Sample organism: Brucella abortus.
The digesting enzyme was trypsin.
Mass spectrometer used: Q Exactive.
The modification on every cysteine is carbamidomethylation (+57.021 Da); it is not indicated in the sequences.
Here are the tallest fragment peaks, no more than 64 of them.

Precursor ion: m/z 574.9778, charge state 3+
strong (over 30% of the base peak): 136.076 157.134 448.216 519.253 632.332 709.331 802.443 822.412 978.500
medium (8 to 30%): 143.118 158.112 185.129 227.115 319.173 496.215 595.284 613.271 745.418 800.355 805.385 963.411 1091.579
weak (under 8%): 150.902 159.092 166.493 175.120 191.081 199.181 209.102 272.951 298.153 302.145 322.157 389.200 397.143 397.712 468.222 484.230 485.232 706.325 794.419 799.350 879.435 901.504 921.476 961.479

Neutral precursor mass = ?
From (m/z − 1.00728) × 3 we get 1721.912 Da.

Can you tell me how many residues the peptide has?
Residues: 17.

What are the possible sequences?
- GSDHVVNLVGILAESGR [0.99]

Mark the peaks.
mz,ion
175.120,y1
319.173,y3
448.216,y4
519.253,y5
632.332,y6
745.418,y7
802.443,y8
901.504,y9
397.143,b4
496.215,b5
595.284,b6
709.331,b7
822.412,b8
921.476,b9
978.500,b10
1091.579,b11
302.145,y3-NH3
805.385,b8-NH3
961.479,b10-NH3
468.222,a5
794.419,a8
Likely also present: ALYWEWAHA, charge 2, m/z 573.77; its peaks: b2 185.129, y2 227.115, y3 298.153, y4 484.230, y5 613.271, y6 799.350